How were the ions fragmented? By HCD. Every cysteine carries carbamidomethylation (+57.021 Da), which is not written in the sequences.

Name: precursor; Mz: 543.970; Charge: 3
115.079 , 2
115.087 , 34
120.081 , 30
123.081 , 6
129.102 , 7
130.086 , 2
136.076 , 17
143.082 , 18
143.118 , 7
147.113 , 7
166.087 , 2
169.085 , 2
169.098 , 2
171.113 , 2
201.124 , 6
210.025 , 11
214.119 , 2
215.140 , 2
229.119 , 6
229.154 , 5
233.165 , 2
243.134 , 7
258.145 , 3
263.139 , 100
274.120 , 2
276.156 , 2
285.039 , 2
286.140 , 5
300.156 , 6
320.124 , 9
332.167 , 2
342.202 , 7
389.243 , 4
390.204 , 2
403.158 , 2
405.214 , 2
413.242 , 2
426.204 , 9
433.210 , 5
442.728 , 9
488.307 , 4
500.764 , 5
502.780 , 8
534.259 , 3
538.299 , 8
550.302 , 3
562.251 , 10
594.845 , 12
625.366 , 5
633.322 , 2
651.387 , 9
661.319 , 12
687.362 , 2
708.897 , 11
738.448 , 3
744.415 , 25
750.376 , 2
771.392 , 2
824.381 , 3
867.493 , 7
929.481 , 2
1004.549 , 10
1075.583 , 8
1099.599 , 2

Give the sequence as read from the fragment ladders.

The precursor appears at m/z 543.970 with charge 3+; its neutral mass is 1628.888 Da.

y ions read from the C-terminal end; the starting point is water plus a proton (19.018):
y1 147.113: +128.095 = K
y2 276.156: +129.043 = E
y3 389.243: +113.087 = L/I
y4 488.307: +99.064 = V
y5 625.366: +137.059 = H
y6 738.448: +113.082 = L/I
y7 867.493: +129.045 = E
y8 1004.549: +137.056 = H
y9 1075.583: +71.034 = A
Mass difference, last y ion to MH+: 554.31 = a gap of unknown composition

b ions read from the N-terminal end; the starting point is a proton (1.007):
b(n) 143.082: +142.075 = a gap consistent with A + A
b(n) 214.119: +71.037 = A

The complement of y 1075.583 lies 341.20 from b 214.119: a gap of unknown composition

These steps get as far as [142.075 Da]A[341.20 Da]AHELHVLEK, leaving the gaps open. L is written for L/I.

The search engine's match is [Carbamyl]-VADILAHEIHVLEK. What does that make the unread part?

The gap of 142.075 is [Carbamyl]-V, calculated 142.074.
The gap of 341.20 is DIL, calculated 341.195.
The whole peptide comes to 1628.889 Da, against 1628.888 measured.

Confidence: 0.99
Peak labels:
a1 115.087
y13^2 744.415
b1 143.082
y10^2 594.845
y12^2 708.897
y8 1004.549
y11^2 651.387
y9 1075.583
y9^2 538.299
y8^2 502.780
y1-H2O 129.102
internal DIL 342.202
y7 867.493
y1 147.113
internal ADI 300.156
y5 625.366
y4 488.307
y3 389.243
y6 738.448
y2-H2O 258.145
b2 214.119
y2 276.156
y1-NH3 130.086
internal ADIL 413.242